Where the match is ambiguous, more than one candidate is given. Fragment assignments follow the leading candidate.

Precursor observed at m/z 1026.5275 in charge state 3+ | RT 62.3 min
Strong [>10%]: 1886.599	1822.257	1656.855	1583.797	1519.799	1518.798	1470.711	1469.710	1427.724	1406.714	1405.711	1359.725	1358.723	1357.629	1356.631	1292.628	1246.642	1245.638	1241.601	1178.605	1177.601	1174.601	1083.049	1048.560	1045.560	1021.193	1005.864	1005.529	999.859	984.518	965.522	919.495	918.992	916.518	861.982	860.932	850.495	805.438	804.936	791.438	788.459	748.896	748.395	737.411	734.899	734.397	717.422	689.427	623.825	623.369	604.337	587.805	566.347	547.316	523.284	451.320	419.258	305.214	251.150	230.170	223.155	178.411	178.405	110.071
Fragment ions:
* 451.320 = y1
* 566.347 = y2
* 623.369 = y3
* 737.411 = y4
* 850.495 = y5
* 965.522 = y6
* 1241.601 = y8
* 1356.631 = y9
* 1469.710 = y10
* 419.258 = b1
* 547.316 = b2
* 604.337 = b3
* 717.422 = b4
* 788.459 = b5
* 916.518 = b6
* 1045.560 = b7
* 1174.601 = b8
* 1245.638 = b9
* 1358.723 = b10
* 748.395 = b11^2
* 804.936 = b12^2
* 918.992 = b14^2
* 1048.560 = y7-64
* 1177.601 = y8-64
* 1292.628 = y9-64
* 1405.711 = y10-64
* 1518.798 = y11-64
* 689.427 = a4
* 223.155 = LH-28 internal
* 251.150 = LH internal
* 110.071 = immonium H
* 305.214 = intact tag
* 748.896 = b11^2 isotope
* 1178.605 = y8-64 isotope
* 1246.642 = b9 isotope
* 1357.629 = y9 isotope
* 1359.725 = b10 isotope
* 1406.714 = y10-64 isotope
* 1470.711 = y10 isotope
* 1519.799 = y11-64 isotope
Top candidate: [+304.2071]-NQGIAQEEALHLIDEM[+15.9949]DLNGDK[+304.2071]
Conf.: 0.99
Modifications: a TMTpro tag on the N-terminus, oxidation on M16 and a TMTpro tag on K22 | Monoisotopic mass: 3076.5632 Da | Mass error: -0.8 ppm | Bonds covered: 20 of 21 | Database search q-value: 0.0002 | Neutral mass: 3076.561 Da | Peptide ends: one end was not made by the enzyme | Residues whose order the peaks leave open: E15-M16

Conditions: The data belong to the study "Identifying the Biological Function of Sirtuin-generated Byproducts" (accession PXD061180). Taxon: Homo sapiens. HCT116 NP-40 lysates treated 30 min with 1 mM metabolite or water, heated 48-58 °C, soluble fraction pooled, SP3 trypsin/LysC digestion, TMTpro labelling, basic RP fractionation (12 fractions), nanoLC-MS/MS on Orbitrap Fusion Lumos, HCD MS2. Digested with trypsin. Instrument: Orbitrap Fusion Lumos, HCD.